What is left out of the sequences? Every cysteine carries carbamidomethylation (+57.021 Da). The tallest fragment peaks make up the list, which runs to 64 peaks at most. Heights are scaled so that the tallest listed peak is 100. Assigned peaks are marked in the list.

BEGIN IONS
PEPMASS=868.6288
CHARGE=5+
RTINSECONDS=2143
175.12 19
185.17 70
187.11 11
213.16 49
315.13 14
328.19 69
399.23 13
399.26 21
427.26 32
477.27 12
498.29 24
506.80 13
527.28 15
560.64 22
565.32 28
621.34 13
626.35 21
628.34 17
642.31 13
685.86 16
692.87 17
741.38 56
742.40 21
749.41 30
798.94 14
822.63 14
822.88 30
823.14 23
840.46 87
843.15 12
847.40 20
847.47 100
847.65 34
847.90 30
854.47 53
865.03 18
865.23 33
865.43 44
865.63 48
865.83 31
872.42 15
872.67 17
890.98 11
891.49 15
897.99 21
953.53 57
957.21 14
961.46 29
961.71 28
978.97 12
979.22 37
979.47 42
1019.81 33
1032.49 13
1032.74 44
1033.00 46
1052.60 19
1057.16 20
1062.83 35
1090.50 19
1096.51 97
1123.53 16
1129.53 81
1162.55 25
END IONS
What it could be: unknown

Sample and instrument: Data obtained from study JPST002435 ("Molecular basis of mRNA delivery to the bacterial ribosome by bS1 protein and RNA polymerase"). The specimen is from Escherichia coli. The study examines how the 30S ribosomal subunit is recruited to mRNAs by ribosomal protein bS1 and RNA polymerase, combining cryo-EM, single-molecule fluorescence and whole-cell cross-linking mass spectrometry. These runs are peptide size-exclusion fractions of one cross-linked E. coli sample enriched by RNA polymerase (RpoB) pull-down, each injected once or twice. Sample conditions: fraction: peptide SEC fraction 5. The peptides come from proteins digested with trypsin. Acquisition details: instrument Orbitrap Fusion Lumos, fragmentation HCD.